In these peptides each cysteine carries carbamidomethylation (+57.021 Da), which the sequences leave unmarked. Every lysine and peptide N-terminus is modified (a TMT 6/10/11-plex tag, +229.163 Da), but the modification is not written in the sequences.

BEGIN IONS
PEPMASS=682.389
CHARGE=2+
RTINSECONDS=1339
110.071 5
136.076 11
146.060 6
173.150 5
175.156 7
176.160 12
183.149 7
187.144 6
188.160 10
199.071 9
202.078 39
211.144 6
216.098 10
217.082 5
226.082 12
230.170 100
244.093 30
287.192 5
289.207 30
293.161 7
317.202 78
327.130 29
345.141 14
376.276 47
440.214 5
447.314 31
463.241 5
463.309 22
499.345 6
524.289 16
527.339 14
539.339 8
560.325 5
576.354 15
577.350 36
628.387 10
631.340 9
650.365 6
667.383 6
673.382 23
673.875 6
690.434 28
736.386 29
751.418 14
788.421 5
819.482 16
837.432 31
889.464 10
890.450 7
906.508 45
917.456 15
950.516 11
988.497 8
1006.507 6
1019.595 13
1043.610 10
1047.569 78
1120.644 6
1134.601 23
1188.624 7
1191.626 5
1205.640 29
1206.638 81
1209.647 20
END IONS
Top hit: SPLTCEAK [0.99]
Modified residues: only the fixed ones | Formula: C53[13C]8H104N12[15N]2O18S | Calculated monoisotopic mass: 1362.7583 Da | Share of listed intensity explained: 46% | Bond coverage: 7 of 7 | Precursor neutral mass: 1362.763 Da | Residues the ladder does not order: none
Peak assignments:
230.170,whole tag
1047.569,y7
317.202,b1
376.276,y1
447.314,y2
837.432,y5
289.207,a1
736.386,y4
673.382,p-H2O 2+
524.289,y7 2+
917.456,b6
576.354,y3
527.339,b3
950.516,y6
628.387,b4
889.464,a6
988.497,b7
673.875,p-NH3 2+
499.345,a3
788.421,b5

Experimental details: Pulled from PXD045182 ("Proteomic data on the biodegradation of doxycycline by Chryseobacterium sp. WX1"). The sample is from Chryseobacterium sp. P567. Recorded for this sample: strain: WX1; material: cells; time: 24 h; medium: doxycycline degradation medium. The protease here was trypsin. Acquisition: HCD on Orbitrap Exploris 480.